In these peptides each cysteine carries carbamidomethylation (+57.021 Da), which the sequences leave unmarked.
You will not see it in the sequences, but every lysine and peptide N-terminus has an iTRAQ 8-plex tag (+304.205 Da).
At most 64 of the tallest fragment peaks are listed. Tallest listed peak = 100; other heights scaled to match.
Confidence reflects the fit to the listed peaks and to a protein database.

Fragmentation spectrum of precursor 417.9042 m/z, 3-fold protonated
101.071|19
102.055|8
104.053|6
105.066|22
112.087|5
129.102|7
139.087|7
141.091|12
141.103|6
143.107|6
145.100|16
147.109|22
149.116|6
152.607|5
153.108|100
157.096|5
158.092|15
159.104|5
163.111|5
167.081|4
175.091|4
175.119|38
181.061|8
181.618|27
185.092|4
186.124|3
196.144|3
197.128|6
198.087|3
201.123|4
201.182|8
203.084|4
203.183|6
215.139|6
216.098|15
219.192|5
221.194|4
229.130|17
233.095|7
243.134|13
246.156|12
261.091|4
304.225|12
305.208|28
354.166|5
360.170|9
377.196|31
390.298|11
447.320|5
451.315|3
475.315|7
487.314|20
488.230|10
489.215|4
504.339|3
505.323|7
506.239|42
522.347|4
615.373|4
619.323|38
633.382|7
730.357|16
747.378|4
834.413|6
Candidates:
- ISQLEMAR | 0.99
Error: -4.1 ppm
Backbone bonds with an ion: 7 of 7
Protein match: Moesin (MSN, A0A452EEE2)
Protein positions: 517-524
Order not shown by the fragments: none
Interpreted peaks:
imm(Q): 101.071
imm(E): 102.055
imm(M): 104.053
imm(R-NH3): 112.087
y1-NH3: 158.092
y1: 175.119
y2-NH3: 229.130
y2: 246.156
y3-NH3: 360.170
y3: 377.196
a1: 390.298
b2-H2O: 487.314
y4-H2O: 488.230
y4-NH3: 489.215
b2: 505.323
y4: 506.239
b3-H2O: 615.373
y5: 619.323
b3: 633.382
y6-NH3: 730.357
y6: 747.378
y7: 834.413

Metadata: Biological source: Capra hircus. Conditions of this sample: strain: Anhui white goat; material: ovary; itraq mix: prepubertal and pubertal ovaries. Proteins were proteolysed with trypsin. Measurements were performed with Q Exactive HF as the instrument.